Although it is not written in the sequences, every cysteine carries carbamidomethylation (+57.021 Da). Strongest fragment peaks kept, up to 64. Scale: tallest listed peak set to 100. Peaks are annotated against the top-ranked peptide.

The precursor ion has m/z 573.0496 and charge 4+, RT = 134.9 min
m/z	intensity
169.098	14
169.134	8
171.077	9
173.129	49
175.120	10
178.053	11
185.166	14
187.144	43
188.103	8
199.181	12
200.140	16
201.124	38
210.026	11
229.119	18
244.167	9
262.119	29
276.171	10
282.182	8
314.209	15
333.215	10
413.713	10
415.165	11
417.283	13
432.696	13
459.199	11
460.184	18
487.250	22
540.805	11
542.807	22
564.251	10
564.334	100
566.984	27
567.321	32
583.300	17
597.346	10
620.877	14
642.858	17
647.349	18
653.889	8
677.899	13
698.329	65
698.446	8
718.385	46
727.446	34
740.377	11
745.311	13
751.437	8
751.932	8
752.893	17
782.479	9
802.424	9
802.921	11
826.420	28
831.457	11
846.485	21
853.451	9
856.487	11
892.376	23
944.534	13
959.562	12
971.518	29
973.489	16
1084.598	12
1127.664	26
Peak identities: 417.283 is y4, 542.807 is y10++, 642.858 is y12++, 727.446 is y7, 745.311 is b7, 856.487 is y8, 892.376 is b8, 971.518 is y9, 1084.598 is y10
Top candidate: SDDNAKNFISLLDEPNVAAKK - high
Modified residues: none
Calculated mass: 2288.1648 Da
Share of listed intensity explained: 15%
Backbone bonds with an ion: 8 of 20
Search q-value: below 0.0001
Protein's organism: Staphylococcus aureus

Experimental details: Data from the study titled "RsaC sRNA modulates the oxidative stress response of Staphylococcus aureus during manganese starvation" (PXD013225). The sample under study is from Staphylococcus aureus. Sample details: material: cytoplasmic proteins; method: label-free nanoLC-MS/MS. Protease: trypsin.